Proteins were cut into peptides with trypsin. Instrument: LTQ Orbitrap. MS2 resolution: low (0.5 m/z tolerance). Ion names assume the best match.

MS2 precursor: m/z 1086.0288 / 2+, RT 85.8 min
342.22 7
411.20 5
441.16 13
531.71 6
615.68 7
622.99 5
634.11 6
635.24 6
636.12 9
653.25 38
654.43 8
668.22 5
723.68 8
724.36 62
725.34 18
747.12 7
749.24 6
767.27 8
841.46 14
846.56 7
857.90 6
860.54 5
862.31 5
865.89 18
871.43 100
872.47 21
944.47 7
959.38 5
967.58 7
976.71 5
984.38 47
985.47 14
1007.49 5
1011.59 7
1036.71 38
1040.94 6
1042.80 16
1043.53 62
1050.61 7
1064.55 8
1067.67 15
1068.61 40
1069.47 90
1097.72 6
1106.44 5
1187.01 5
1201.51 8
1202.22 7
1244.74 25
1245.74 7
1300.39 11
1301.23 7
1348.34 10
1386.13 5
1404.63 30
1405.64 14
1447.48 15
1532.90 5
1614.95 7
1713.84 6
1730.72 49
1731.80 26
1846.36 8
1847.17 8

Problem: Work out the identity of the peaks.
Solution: {"y3": 411.20, "b4": 441.16, "y10^2+": 622.99, "y5-H2O": 635.24, "y5-NH3": 636.12, "y5": 653.25, "y5 isotope": 654.43, "y6": 724.36, "y6 isotope": 725.34, "b7-H2O": 749.24, "b7": 767.27, "y14^2+": 865.89, "y7": 871.43, "y7 isotope": 872.47, "y8": 984.38, "y8 isotope": 985.47, "y17^2+": 1036.71, "y9": 1097.72, "y10": 1244.74, "y10 isotope": 1245.74, "b11": 1300.39, "b11 isotope": 1301.23, "y11": 1404.63, "y11 isotope": 1405.64, "b12": 1447.48, "y14-NH3": 1713.84, "y14": 1730.72, "y14 isotope": 1731.80}

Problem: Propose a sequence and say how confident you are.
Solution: VPEDPTQC[+57.0215]FLLFANQTER[+6.0201] (99%)

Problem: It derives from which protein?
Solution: NADH-cytochrome b5 reductase 1 (Cyb5r1, Q9DB73), residues 201 to 218.

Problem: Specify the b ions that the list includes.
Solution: b4, b7, b11 and b12.